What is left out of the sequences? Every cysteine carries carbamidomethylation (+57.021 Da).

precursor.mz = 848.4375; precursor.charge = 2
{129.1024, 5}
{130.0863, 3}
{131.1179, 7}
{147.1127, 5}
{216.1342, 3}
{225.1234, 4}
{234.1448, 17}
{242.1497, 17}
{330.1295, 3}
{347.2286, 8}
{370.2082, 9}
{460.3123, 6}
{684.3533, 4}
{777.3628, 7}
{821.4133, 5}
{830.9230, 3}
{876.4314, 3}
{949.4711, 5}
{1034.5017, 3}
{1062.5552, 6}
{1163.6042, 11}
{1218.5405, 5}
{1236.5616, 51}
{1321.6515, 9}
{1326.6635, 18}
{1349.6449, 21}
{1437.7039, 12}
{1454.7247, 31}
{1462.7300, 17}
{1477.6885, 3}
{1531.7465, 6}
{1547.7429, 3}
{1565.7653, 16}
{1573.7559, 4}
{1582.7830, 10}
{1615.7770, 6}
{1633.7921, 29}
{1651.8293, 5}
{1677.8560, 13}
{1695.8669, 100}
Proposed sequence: IQQYTLQHSDILSK and a sodium ion in place of a proton (+21.982 Da), position not fixed by the fragments (0.90)
Protein match: Uncharacterized protein (NCAV_0122, A0A2K5ANV6)
Residues: 359-372
Measured neutral mass: 1694.860 Da
Fragment assignments: 129.1024 is y1-H2O, 130.0863 is y1-NH3, 147.1127 is y1, 216.1342 is y2-H2O, 225.1234 is b2-NH3, 234.1448 is y2, 242.1497 is b2, 347.2286 is y3, 370.2082 is b3, 460.3123 is y4, 684.3533 is y6, 821.4133 is y7, 949.4711 is y8, 1062.5552 is y9, 1163.6042 is y10, 1218.5405 is b10-H2O, 1236.5616 is b10, 1321.6515 is a11, 1326.6635 is y11, 1349.6449 is b11, 1437.7039 is y12-NH3, 1454.7247 is y12, 1462.7300 is b12, 1531.7465 is b13-H2O, 1565.7653 is y13-NH3, 1582.7830 is y13, 1695.8669 is precursor

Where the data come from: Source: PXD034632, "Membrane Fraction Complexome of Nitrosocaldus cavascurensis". This one is from Candidatus Nitrosocaldus cavascurensis. The sample: material: cell membrane fraction; medium: freshwater medium with 1 mM ammonium chloride and 1 mM pyruvate; setting: bioreactor batch culture at 68 °C, pH 7.0; extract: n-dodecyl-beta-D-maltoside solubilized membrane proteins, blue-native PAGE gel bands. The sample was digested using trypsin. MS/MS acquired on Q Exactive HF. Processing: isotope clusters collapsed and converted to charge 1; other peaks left as measured.